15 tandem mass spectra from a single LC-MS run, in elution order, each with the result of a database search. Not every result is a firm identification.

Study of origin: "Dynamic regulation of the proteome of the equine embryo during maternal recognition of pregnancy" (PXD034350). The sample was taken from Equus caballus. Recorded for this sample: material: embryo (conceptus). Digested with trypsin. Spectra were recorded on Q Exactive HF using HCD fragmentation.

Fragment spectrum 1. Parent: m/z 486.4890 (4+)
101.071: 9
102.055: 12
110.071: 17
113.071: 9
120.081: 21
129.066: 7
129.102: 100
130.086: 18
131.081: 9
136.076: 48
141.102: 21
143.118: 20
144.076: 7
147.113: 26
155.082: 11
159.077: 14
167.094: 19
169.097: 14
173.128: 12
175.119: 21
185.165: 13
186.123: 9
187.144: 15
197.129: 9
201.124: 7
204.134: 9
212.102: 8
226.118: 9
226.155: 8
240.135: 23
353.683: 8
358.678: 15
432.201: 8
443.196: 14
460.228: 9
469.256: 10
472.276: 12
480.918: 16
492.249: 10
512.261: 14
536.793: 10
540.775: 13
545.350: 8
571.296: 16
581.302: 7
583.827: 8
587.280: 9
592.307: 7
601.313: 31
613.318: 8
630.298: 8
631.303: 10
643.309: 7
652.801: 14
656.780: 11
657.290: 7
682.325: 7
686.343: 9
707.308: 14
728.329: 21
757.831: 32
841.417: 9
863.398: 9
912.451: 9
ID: GGGRDKYEPAAISEH[+57.0215]GNK
Certainty: 70%
Could also be: something else, probability 30%
Neutral mass: 1941.927 Da
Assignments: 102.055 (immonium E), 110.071 (immonium H), 129.102 (y_1-18), 130.086 (y_1-17), 131.081 (y_2^2), 136.076 (immonium Y), 144.076 (a_3), 147.113 (y_1), 240.135 (int PAA), 358.678 (b_7-18^2), 432.201 (b_8^2), 443.196 (b_5), 492.249 (y_9^2), 512.261 (y_4), 540.775 (y_10^2), 571.296 (b_6), 643.309 (b_13-17^2), 728.329 (y_6), 841.417 (y_7), 863.398 (b_8), 912.451 (y_8)

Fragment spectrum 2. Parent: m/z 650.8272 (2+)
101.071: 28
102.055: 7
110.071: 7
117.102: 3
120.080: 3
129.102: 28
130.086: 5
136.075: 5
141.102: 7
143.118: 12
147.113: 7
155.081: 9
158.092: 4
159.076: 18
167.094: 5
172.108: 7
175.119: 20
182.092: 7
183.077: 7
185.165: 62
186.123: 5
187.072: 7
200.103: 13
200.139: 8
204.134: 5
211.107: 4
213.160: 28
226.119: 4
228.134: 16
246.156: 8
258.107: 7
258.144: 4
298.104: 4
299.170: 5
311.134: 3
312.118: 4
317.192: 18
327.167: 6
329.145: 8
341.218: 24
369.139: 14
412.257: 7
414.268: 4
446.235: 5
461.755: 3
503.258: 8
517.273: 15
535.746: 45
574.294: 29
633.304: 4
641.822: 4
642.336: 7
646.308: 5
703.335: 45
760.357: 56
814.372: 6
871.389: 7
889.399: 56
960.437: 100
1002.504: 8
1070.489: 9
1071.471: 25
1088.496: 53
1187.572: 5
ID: IVQAEGE[+57.0215]AEAAR
Certainty: 25%
Could also be: IVQAEGEAE[+57.0215]AAR, probability 25%; IVQAE[+57.0215]GEAEAAR, probability 20%; something else, probability 30%
Positional isomers that this scan does not fully resolve.
Neutral mass: 1299.640 Da
Assignments (first sequence): 101.071 (immonium Q), 102.055 (immonium E), 158.092 (y_1-17), 159.076 (int EG-28), 172.108 (int QA-28), 175.119 (y_1), 185.165 (a_2), 187.072 (int EG), 200.103 (int QA), 200.139 (int VQ-28), 213.160 (b_2), 228.134 (int VQ), 246.156 (y_2), 258.107 (int E[+57.0215]A), 299.170 (int VQA), 311.134 (int QAE-18), 317.192 (y_3), 329.145 (int QAE), 341.218 (b_3), 412.257 (b_4), 446.235 (y_4), 517.273 (y_5), 535.746 (y_10-18^2), 641.822 (precursor-18^2), 703.335 (y_6), 760.357 (y_7), 871.389 (y_8-18), 889.399 (y_8), 960.437 (y_9), 1070.489 (y_10-18), 1071.471 (y_10-17), 1088.496 (y_10), 1187.572 (y_11)

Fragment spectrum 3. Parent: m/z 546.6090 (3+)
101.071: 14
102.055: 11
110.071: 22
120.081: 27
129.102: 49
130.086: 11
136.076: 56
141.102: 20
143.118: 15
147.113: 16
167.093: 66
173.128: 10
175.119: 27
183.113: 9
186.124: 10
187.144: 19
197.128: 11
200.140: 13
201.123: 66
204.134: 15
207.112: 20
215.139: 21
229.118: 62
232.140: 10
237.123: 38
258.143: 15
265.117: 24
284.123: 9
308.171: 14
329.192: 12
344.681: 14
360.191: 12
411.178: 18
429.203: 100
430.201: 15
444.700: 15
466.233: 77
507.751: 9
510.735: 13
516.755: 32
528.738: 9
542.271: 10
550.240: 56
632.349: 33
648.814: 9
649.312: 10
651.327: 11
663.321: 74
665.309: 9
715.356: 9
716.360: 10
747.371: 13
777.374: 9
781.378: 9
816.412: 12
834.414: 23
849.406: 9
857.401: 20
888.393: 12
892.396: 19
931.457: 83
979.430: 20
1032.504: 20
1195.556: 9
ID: VEITYTPSDGSQK[+57.0215]R
Certainty: 65%
Could also be: something else, probability 35%
Neutral mass: 1636.805 Da
Assignments: 101.071 (immonium Q), 102.055 (immonium E), 136.076 (immonium Y), 175.119 (y_1), 201.123 (a_2), 229.118 (b_2), 466.233 (y_8^2), 507.751 (y_9-18^2), 516.755 (y_9^2), 632.349 (y_5), 648.814 (y_11^2), 649.312 (y_11^2 13C), 747.371 (y_6), 834.414 (y_7), 931.457 (y_8), 1032.504 (y_9), 1195.556 (y_10)

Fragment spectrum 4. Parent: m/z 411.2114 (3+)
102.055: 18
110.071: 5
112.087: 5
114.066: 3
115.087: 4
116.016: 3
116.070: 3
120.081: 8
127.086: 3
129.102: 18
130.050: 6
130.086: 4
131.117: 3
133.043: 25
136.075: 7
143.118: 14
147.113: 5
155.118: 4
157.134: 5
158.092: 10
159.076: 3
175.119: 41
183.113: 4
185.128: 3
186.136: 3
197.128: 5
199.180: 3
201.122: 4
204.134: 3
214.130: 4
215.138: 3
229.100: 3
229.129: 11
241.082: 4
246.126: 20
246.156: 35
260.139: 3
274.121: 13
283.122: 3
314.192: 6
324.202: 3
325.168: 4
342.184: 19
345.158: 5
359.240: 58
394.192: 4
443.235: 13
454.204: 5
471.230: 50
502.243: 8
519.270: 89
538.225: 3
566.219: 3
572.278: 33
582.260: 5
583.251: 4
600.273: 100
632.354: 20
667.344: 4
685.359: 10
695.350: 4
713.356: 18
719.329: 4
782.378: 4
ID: [+57.0215]-RQEELC[+57.0215]LAR
Certainty: 90%
Mass error: -1.2 ppm; Intensity explained: 80%; Neutral mass: 1230.612 Da
Assignments: 102.055 (immonium E), 112.087 (immonium R-17), 133.043 (immonium C(cam)), 157.134 (int LA-28), 158.092 (y_1-17), 175.119 (y_1), 185.128 (int LA), 186.136 (a_1), 214.130 (b_1), 229.129 (y_2-17), 246.126 (int LC[+57.0215]-28), 246.156 (y_2), 260.139 (y_4^2), 274.121 (int LC[+57.0215]), 314.192 (a_2), 342.184 (b_2), 345.158 (int C[+57.0215]LA), 359.240 (y_3), 443.235 (a_3), 454.204 (b_3-17), 471.230 (b_3), 502.243 (y_4-17), 519.270 (y_4), 572.278 (a_4), 582.260 (b_4-18), 583.251 (b_4-17), 600.273 (b_4), 632.354 (y_5), 685.359 (a_5), 695.350 (b_5-18), 713.356 (b_5)

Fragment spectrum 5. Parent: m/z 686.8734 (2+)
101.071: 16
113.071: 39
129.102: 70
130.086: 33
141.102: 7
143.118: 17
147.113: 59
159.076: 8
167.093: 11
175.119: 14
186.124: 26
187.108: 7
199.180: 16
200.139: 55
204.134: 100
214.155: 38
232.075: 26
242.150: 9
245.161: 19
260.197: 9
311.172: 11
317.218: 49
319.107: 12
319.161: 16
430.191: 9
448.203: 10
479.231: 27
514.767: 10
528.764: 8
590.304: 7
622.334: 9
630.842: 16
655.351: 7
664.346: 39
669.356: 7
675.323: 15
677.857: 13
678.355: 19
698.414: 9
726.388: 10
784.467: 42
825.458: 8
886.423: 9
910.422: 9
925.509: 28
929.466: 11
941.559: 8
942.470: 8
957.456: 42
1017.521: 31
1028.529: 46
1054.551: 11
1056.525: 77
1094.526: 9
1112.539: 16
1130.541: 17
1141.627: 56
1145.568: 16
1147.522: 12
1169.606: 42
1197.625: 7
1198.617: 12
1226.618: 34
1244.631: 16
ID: [+43.0058]-GMSLSRPNAVIGK
Certainty: 75%
Could also be: something else, probability 25%
Neutral mass: 1371.732 Da
Assignments: 129.102 (y_1-18), 130.086 (y_1-17), 147.113 (y_1), 186.124 (y_2-18), 187.108 (y_2-17), 204.134 (y_2), 232.075 (b_2), 317.218 (y_3), 319.107 (b_3), 479.231 (b_9^2), 528.764 (b_10^2), 675.323 (b_6), 678.355 (precursor-17^2), 698.414 (y_7), 886.423 (b_8), 929.466 (a_9), 941.559 (y_9), 957.456 (b_9), 1028.529 (a_10), 1056.525 (b_10), 1169.606 (b_11)

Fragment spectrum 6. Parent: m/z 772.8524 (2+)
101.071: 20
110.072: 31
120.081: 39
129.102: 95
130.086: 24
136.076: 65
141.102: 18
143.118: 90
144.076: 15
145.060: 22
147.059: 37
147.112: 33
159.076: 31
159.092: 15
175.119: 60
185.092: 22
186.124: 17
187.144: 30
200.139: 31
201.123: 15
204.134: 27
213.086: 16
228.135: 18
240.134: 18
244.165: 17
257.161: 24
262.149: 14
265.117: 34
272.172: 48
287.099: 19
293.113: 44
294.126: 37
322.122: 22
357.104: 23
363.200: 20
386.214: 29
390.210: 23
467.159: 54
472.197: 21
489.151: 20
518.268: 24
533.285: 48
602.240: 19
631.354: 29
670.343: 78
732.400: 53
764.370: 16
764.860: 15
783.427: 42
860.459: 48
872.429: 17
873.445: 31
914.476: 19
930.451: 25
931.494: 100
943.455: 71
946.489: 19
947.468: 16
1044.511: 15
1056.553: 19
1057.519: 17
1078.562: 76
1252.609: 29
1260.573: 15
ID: DSD[+57.0215]NLC[+57.0215]LHFNPR
Certainty: 30%
Could also be: D[+57.0215]SDNLC[+57.0215]LHFNPR, probability 20%; [+57.0215]-DSDNLC[+57.0215]LHFNPR, probability 20%; something else, probability 30%
Positional isomers that this scan does not fully resolve.
Neutral mass: 1543.690 Da
Assignments (first sequence): 110.072 (immonium H), 120.081 (immonium F), 175.119 (y_1), 272.172 (y_2), 357.104 (b_3-18), 386.214 (y_3), 533.285 (y_4), 602.240 (b_5), 670.343 (y_5), 783.427 (y_6), 943.455 (y_7)

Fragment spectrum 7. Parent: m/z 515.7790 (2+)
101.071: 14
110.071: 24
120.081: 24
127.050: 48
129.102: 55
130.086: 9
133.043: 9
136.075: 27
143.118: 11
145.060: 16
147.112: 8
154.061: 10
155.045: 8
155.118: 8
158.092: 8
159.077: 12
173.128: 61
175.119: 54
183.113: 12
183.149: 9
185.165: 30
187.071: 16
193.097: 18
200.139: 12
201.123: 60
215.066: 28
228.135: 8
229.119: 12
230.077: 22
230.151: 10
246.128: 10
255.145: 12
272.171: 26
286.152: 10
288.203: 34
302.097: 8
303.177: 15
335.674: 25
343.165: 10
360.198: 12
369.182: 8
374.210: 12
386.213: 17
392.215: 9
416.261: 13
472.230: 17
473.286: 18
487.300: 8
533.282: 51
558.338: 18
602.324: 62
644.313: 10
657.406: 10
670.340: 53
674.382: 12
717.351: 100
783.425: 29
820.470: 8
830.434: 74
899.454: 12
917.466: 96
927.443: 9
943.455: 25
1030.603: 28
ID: LSLDE[+57.0215]LQR
Certainty: 75%
Could also be: something else, probability 25%
Neutral mass: 1029.543 Da
Assignments: 101.071 (immonium Q), 158.092 (y_1-17), 173.128 (a_2), 175.119 (y_1), 183.113 (b_2-18), 201.123 (b_2), 286.152 (y_2-17), 303.177 (y_2), 416.261 (y_3), 602.324 (y_4), 717.351 (y_5), 830.434 (y_6), 899.454 (y_7-18), 917.466 (y_7)

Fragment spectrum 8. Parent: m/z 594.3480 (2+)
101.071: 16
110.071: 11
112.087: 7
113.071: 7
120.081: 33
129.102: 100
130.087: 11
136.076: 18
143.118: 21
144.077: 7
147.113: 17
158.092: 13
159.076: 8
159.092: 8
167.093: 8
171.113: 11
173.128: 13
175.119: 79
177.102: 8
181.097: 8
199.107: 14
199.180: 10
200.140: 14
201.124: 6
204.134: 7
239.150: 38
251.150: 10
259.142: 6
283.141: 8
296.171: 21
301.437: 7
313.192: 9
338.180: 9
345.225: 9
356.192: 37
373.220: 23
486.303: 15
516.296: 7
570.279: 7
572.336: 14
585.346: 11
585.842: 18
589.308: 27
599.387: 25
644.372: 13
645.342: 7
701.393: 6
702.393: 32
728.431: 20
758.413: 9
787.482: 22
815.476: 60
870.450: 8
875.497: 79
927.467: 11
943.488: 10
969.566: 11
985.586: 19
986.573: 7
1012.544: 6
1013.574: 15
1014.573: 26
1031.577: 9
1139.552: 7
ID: [+57.0215]-VRFEILPTR
Certainty: 70%
Could also be: something else, probability 30%
Neutral mass: 1186.681 Da
Assignments: 112.087 (immonium R-17), 120.081 (immonium F), 129.102 (a_1), 158.092 (y_1-17), 171.113 (int PT-28), 175.119 (y_1), 181.097 (int PT-18), 199.107 (int PT), 259.142 (y_2-17), 296.171 (b_2-17), 356.192 (y_3-17), 373.220 (y_3), 486.303 (y_4), 585.346 (precursor-18^2), 589.308 (b_4), 599.387 (y_5), 702.393 (b_5), 728.431 (y_6), 787.482 (a_6), 815.476 (b_6), 875.497 (y_7), 985.586 (a_8), 1013.574 (b_8), 1014.573 (y_8-17)

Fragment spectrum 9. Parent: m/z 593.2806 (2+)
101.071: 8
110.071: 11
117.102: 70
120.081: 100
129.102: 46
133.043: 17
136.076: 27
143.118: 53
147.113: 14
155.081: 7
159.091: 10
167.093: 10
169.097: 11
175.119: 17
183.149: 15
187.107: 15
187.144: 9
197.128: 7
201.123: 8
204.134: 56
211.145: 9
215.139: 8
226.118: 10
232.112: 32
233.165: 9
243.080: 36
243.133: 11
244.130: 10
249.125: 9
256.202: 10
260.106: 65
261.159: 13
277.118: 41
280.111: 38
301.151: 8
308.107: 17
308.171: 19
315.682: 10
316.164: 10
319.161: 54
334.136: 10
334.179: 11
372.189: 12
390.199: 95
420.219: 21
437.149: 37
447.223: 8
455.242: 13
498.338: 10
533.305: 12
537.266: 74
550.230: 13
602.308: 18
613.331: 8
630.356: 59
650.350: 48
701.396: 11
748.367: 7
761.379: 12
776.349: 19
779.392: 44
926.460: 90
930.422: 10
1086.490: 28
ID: VC[+57.0215]FELFAD[+57.0215]K
Certainty: 65%
Could also be: VC[+57.0215]FELFADK[+57.0215], probability 10%; something else, probability 25%
Positional isomers that this scan does not fully resolve.
Neutral mass: 1184.547 Da
Assignments (first sequence): 120.081 (immonium F), 129.102 (y_1-18), 133.043 (immonium C(cam)), 147.113 (y_1), 215.139 (int EL-28), 232.112 (a_2), 233.165 (int LF-28), 243.133 (int EL), 249.125 (int FE-28), 260.106 (b_2), 261.159 (int LF), 277.118 (int FE), 280.111 (int C[+57.0215]F-28), 301.151 (y_2-18), 308.107 (int C[+57.0215]F), 319.161 (y_2), 372.189 (y_3-18), 390.199 (y_3), 437.149 (int C[+57.0215]FE), 537.266 (y_4), 550.230 (int C[+57.0215]FEL), 650.350 (y_5), 761.379 (y_6-18), 779.392 (y_6), 926.460 (y_7), 1086.490 (y_8)

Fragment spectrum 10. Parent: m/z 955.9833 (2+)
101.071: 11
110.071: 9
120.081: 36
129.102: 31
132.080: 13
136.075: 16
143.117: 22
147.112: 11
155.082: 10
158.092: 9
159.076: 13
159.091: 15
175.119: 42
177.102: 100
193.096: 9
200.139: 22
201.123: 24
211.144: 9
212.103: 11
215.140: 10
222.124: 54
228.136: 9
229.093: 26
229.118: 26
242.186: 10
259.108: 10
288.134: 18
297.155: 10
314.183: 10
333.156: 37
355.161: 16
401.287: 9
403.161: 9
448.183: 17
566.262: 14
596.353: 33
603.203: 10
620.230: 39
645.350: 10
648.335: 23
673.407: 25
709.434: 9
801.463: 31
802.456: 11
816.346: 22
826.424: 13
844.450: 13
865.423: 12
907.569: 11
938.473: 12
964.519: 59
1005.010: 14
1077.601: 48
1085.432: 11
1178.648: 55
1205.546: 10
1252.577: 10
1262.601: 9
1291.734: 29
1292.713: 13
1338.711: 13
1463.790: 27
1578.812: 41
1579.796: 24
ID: [+57.0215]-FQDGDLTLYQSNAILR
Certainty: 65%
Could also be: something else, probability 35%
Neutral mass: 1909.952 Da
Assignments: 101.071 (immonium Q), 120.081 (immonium F), 136.075 (immonium Y), 158.092 (y_1-17), 175.119 (y_1), 177.102 (a_1), 201.123 (int DL-28), 215.140 (int LT), 229.118 (int DL), 333.156 (b_2), 401.287 (y_3), 448.183 (b_3), 603.203 (b_5-17), 620.230 (b_5), 673.407 (y_6), 801.463 (y_7), 816.346 (b_7-18), 964.519 (y_8), 1077.601 (y_9), 1178.648 (y_10), 1291.734 (y_11), 1463.790 (y_13), 1578.812 (y_14)

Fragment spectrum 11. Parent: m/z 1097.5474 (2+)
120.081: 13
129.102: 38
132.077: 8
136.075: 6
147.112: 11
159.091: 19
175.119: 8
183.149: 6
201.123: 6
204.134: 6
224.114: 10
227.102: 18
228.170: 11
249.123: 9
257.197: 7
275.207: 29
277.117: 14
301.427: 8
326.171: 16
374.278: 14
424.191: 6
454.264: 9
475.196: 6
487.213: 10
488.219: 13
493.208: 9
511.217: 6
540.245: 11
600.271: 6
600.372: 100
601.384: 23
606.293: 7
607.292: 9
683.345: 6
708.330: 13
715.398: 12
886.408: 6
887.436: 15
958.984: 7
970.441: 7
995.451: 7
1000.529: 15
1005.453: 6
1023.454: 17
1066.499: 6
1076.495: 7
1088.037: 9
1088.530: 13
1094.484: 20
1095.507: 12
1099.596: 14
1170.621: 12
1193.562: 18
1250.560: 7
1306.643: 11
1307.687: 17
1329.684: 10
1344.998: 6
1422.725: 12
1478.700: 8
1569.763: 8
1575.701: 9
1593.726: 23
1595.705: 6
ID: EFFSLFDHAVLGDDPEVKK picked at isotope +1
Certainty: 99%
Intensity explained: 74%; Neutral mass: 2193.080 Da (M+1 peak)
Assignments: 120.081 (immonium F), 129.102 (y_1-18), 147.112 (y_1), 201.123 (int SL), 227.102 (int PE), 228.170 (int VK), 249.123 (a_2), 257.197 (y_2-18), 275.207 (y_2), 277.117 (b_2), 326.171 (int PEV), 374.278 (y_3), 424.191 (b_3), 454.264 (int PEVK), 493.208 (b_4-18), 511.217 (b_4), 600.372 (y_5), 606.293 (b_5-18), 607.292 (b_5-18 13C), 715.398 (y_6), 886.408 (b_7), 887.436 (y_8), 958.984 (y_17^2), 1000.529 (y_9), 1005.453 (b_8-18), 1023.454 (b_8), 1066.499 (a_9), 1076.495 (b_9-18), 1088.037 (precursor-18^2), 1088.530 (precursor-17^2), 1094.484 (b_9), 1099.596 (y_10), 1170.621 (y_11), 1193.562 (b_10), 1306.643 (b_11), 1307.687 (y_12), 1422.725 (y_13), 1478.700 (b_13), 1569.763 (y_14), 1575.701 (b_14-18), 1593.726 (b_14)

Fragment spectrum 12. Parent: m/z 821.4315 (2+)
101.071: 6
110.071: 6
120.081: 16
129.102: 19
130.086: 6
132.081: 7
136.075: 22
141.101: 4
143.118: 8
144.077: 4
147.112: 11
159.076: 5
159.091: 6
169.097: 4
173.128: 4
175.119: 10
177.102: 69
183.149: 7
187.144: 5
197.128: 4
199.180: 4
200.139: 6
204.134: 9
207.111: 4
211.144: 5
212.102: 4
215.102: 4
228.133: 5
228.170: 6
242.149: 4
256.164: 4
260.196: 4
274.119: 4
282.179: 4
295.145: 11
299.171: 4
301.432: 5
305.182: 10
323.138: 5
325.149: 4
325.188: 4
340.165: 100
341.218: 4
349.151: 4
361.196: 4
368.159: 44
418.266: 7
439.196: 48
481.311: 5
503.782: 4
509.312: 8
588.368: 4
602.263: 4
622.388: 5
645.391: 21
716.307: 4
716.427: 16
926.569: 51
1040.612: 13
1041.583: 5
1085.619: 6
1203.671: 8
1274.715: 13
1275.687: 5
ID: [+57.0215]-FYAYNPLAGGLLTGK
Certainty: 70%
Could also be: something else, probability 30%
Neutral mass: 1640.848 Da
Assignments: 120.081 (immonium F), 129.102 (y_1-18), 130.086 (y_1-17), 136.075 (immonium Y), 147.112 (y_1), 159.076 (int TG), 177.102 (a_1), 183.149 (int PL-28), 204.134 (y_2), 211.144 (int PL), 212.102 (int NP), 228.133 (int GGL), 242.149 (int LAG), 282.179 (int PLA), 299.171 (int LAGG), 305.182 (y_3), 325.188 (int NPL), 340.165 (a_2), 341.218 (int GGLL), 349.151 (int AYN), 368.159 (b_2), 418.266 (y_4), 439.196 (b_3), 588.368 (y_6), 602.263 (b_4), 645.391 (y_7), 716.307 (b_5), 716.427 (y_8), 926.569 (y_10), 1040.612 (y_11), 1203.671 (y_12), 1274.715 (y_13)

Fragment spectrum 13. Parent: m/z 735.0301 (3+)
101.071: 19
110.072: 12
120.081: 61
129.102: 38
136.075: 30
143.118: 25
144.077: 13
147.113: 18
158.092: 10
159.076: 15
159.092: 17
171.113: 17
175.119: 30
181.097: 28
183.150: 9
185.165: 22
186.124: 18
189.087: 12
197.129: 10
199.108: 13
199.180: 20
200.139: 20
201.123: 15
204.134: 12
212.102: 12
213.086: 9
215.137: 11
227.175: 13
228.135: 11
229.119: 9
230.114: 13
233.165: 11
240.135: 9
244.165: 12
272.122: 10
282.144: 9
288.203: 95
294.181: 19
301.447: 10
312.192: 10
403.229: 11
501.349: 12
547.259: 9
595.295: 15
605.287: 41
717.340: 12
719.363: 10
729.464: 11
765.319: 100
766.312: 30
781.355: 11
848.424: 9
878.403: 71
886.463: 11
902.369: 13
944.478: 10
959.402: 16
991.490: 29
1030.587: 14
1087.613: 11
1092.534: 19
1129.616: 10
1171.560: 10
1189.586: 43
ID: TSTQFLSFTPTLIC[+57.0215]SDDLR picked at isotope +1
Certainty: 99%
Intensity explained: 60%; Neutral mass: 2202.068 Da (M+1 peak)
Assignments: 101.071 (immonium Q), 120.081 (immonium F), 158.092 (y_1-17), 171.113 (int TP-28), 175.119 (y_1), 181.097 (int TP-18), 189.087 (b_2), 197.129 (int TL-18), 199.108 (int TP), 199.180 (int LI-28), 201.123 (int LS), 212.102 (int TQ-18), 215.137 (int TL), 227.175 (int LI), 229.119 (int DL), 230.114 (int TQ), 272.122 (b_3-18), 288.203 (y_2), 294.181 (int PTL-18), 312.192 (int PTL), 403.229 (y_3), 595.295 (y_10^2), 605.287 (y_5), 719.363 (y_12^2), 765.319 (y_6), 878.403 (y_7), 991.490 (y_8), 1092.534 (y_9), 1189.586 (y_10)

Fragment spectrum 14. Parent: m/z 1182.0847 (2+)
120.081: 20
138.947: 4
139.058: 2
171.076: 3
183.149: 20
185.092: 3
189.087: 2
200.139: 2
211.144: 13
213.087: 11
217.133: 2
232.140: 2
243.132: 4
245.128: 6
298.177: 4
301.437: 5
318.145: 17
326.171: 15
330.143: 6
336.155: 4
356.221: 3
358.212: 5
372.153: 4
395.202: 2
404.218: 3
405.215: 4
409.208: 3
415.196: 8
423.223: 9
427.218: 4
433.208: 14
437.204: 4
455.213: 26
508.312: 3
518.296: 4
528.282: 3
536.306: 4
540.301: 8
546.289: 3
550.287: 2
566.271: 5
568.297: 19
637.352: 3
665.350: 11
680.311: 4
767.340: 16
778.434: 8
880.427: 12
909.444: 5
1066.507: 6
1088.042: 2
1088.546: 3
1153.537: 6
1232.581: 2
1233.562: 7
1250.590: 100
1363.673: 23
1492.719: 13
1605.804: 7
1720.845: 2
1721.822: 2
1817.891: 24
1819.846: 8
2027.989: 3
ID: no peptide assigned
Neutral mass: 2362.155 Da

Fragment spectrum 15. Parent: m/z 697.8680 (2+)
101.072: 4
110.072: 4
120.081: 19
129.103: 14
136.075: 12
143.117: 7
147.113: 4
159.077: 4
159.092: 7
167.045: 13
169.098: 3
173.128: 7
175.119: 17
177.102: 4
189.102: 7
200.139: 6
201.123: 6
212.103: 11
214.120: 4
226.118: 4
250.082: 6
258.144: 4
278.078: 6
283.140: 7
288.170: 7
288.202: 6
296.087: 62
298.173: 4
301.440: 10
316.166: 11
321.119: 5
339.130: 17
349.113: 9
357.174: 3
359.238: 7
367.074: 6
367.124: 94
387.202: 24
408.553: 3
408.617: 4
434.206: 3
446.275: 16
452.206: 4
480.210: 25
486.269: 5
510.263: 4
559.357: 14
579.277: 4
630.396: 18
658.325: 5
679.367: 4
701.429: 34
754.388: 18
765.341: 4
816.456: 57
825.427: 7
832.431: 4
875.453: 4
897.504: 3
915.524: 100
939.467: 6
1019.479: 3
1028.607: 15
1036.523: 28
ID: SGEAIVDAALSALR and a sodium ion in place of a proton (+21.982 Da), position not fixed by the fragments
Certainty: 90%
Neutral mass: 1393.721 Da
Assignments: 159.077 (int SA), 173.128 (int LS-28), 175.119 (y_1), 201.123 (int LS), 278.078 (b_3-18), 288.202 (y_2), 296.087 (b_3), 339.130 (a_4), 349.113 (b_4-18), 359.238 (y_3), 367.124 (b_4), 446.275 (y_4), 480.210 (b_5), 559.357 (y_5), 579.277 (b_6), 630.396 (y_6), 701.429 (y_7), 765.341 (b_8), 816.456 (y_8), 897.504 (y_9-18), 915.524 (y_9), 1028.607 (y_10)